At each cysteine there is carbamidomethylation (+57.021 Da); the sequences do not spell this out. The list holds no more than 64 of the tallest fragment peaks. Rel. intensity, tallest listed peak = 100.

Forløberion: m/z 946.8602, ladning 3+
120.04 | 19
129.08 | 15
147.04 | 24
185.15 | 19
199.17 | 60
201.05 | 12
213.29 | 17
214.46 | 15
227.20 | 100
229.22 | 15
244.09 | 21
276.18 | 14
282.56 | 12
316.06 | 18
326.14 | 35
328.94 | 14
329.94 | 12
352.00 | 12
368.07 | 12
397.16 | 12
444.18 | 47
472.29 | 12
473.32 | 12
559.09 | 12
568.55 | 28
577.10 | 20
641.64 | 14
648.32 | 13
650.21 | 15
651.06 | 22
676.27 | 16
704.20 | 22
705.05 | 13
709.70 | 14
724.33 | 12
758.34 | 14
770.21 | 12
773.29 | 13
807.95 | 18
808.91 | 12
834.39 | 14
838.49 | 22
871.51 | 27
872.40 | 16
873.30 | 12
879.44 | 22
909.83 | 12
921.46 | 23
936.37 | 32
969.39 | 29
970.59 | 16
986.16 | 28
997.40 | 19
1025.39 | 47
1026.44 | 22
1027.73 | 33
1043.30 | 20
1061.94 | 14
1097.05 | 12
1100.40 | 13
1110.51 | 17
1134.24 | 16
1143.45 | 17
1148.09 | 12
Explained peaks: y1 +K at 147.04, y4 +VIL at 472.29, y6 +DH at 724.33, y9 +GML at 1025.39, y16^2+ at 921.46, y18^2+ +DK at 1043.30, y20^2+ +EA at 1143.45, b2 +IL at 227.20, b3 +V at 326.14, b9 at 997.40, b10 +L at 1110.51, b14^2+ at 770.21, b17^2+ +FQG at 936.37, y1-H2O at 129.08, a2 at 199.17, y15^3+ or y10^2+ at 577.10, imm(F) at 120.04, y9 isotope at 1026.44
Suggested sequence: ILVLDEADKLLSLDFQGMLDHVILK (firm)
PTMs: none
Theoretical neutral mass: 2837.5613 Da
Precursor error: -0.9 ppm
Matched intensity: 39%
Cleavages seen: 12 of 24
Source protein: ATP-dependent RNA helicase me31b (me31B, P23128)
Protein positions: 203-227
Organism: Drosophila melanogaster

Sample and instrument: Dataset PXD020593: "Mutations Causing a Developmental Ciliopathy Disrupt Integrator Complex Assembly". The study covers Drosophila melanogaster and Homo sapiens. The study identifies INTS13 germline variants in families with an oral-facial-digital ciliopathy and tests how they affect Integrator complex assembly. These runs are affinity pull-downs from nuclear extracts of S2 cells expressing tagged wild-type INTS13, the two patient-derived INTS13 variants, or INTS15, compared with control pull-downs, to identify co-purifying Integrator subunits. Recorded for this sample: strain: S2. The digestion used trypsin. Instrument | Orbitrap Fusion. Fragment masses are of low resolution, good to about 0.5 m/z.